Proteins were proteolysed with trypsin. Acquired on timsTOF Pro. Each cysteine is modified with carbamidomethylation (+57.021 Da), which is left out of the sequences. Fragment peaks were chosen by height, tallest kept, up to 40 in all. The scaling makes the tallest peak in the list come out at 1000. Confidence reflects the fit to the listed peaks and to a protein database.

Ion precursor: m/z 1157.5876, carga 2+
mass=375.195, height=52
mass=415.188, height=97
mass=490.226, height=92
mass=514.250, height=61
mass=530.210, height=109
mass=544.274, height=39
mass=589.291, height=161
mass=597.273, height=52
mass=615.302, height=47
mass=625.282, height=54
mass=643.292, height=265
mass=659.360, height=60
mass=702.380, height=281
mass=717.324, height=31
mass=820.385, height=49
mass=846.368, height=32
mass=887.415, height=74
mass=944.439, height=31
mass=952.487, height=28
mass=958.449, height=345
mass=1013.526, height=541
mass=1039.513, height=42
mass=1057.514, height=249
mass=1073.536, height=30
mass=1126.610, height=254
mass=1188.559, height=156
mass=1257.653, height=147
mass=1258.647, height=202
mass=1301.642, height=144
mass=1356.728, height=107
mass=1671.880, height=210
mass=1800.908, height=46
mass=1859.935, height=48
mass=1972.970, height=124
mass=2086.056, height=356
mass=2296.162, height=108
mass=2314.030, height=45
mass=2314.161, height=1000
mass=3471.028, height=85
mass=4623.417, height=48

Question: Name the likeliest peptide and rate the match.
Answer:
* DIIGDEPFAVMLPDVIVDAER (99%)

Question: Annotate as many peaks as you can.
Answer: 375.195 -> y3 +AER | 490.226 -> y4 +D | 589.291 -> y5 +V | 702.380 -> y6 +I | 1013.526 -> y9 +PDV | 1126.610 -> y10 +L | 1257.653 -> y11 +M | 1356.728 -> y12 +V | 1671.880 -> y15 +PFA | 1800.908 -> y16 +E | 1972.970 -> y18 +GD | 2086.056 -> y19 +I | 514.250 -> b5 | 643.292 -> b6 +E | 887.415 -> b8 +PF | 958.449 -> b9 +A | 1057.514 -> b10 +V | 1188.559 -> b11 +M | 1301.642 -> b12 +L | 625.282 -> b6-H2O | 1039.513 -> b10-H2O | 615.302 -> a6 | 2314.161 -> p | 659.360 -> internal PFAVML | 1258.647 -> y11 isotope

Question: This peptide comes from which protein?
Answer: UTP--glucose-1-phosphate uridylyltransferase (CCNA_03752, A0A0H3CCD6), residues 127 to 147.